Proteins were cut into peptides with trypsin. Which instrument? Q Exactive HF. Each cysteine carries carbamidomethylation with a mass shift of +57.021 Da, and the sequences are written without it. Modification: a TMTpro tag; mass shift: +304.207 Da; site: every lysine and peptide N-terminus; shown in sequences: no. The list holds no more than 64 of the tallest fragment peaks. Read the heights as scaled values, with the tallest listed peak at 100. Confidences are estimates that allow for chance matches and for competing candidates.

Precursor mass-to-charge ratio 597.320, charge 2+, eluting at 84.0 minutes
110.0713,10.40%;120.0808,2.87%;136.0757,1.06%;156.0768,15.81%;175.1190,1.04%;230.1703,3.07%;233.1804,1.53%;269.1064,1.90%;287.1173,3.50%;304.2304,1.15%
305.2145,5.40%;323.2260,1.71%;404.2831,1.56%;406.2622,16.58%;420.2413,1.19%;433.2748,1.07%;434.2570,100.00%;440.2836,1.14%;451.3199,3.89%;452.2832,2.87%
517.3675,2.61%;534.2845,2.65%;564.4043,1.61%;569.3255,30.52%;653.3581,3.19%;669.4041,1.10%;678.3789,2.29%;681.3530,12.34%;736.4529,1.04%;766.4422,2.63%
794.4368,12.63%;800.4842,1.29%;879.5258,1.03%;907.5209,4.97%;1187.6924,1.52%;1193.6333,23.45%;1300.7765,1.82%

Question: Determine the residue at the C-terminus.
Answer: H = histidine.

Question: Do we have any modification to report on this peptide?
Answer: No modification to report.

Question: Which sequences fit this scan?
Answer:
1) DGGFLLMH [confident]

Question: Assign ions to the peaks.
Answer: 110.0713 (imm(H)) | 120.0808 (imm(F)) | 156.0768 (y1) | 269.1064 (y2-H2O) | 287.1173 (y2) | 305.2145 (cleaved tag) | 420.2413 (b1) | 534.2845 (b3) | 653.3581 (a4) | 681.3530 (b4) | 766.4422 (a5) | 794.4368 (b5) | 879.5258 (a6) | 907.5209 (b6) | 1193.6333 (p)